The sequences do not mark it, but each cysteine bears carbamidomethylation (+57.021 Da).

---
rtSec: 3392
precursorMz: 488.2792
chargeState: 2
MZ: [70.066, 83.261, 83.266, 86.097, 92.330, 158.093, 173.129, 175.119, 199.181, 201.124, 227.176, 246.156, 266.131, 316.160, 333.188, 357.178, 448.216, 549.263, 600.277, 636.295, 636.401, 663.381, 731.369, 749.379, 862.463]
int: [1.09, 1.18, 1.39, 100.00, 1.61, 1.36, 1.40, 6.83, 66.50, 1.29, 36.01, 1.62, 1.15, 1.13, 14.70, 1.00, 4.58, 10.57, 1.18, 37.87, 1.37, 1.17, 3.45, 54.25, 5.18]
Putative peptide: LLLSTDSAR
Match probability: 0.99
Not ruled out: nothing close
Elemental formula: C41H74N12O15; Calculated monoisotopic mass: 974.5397 Da; Precursor mass error: +4.3 ppm; Explained intensity: 97%; Backbone bonds with an ion: 8 of 8; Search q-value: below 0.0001; Protein: Amino acid transporter heavy chain SLC3A2 (Slc3a2, P10852); Residues whose order the peaks leave open: none
Explained peaks:
86.097,imm(L/I)
158.093,y1-NH3
173.129,int. LS-CO
175.119,y1
199.181,a2
201.124,int. LS
227.176,b2
246.156,y2
266.131,y5-H2O(2+)
316.160,y3-NH3
333.188,y3
448.216,y4
549.263,y5
636.295,y6
731.369,y7-H2O
749.379,y7
862.463,y8

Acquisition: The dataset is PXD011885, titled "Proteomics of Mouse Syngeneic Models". Taxonomy: Mus musculus. Conditions of this sample: strain: RENCA; tumor type: renal cancer; extract: membrane-enriched fraction. Digestion protease: trypsin. Instrument and fragmentation method: Q Exactive, HCD.